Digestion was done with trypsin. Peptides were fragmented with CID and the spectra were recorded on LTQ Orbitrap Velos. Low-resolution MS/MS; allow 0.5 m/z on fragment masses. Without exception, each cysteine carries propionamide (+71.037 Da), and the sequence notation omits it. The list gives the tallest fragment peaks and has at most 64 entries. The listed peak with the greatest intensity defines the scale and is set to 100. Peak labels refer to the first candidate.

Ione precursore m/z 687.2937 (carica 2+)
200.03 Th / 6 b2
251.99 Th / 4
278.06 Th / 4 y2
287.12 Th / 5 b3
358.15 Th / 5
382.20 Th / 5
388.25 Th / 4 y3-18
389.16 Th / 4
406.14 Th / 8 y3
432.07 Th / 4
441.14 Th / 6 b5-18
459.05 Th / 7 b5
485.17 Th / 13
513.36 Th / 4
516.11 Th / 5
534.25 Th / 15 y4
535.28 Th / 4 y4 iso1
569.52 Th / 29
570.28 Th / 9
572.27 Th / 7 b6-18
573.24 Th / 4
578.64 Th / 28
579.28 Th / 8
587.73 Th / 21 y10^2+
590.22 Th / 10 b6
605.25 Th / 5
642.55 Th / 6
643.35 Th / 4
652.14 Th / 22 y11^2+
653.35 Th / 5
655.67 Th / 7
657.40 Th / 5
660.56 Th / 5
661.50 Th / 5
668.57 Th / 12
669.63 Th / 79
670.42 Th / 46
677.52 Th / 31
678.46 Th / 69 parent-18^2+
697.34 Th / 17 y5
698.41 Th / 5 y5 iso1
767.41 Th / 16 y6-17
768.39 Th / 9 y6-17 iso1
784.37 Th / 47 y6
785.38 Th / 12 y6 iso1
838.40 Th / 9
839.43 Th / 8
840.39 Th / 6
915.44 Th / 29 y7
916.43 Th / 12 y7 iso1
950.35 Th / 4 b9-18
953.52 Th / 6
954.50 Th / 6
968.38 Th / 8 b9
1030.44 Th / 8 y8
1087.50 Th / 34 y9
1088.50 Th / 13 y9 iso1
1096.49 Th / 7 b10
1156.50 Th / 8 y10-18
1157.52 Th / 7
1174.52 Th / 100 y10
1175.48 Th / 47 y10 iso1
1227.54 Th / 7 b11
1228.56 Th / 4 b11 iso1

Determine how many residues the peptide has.
Its length is 12 residues.

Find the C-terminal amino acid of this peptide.
K, lysine.

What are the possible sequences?
AQSGDMSYQQMK 0.99

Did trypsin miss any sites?
None were missed.

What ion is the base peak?
mz=1174.52; ion=y10; description=the last 10 residues (SGDMSYQQMK), charge 1+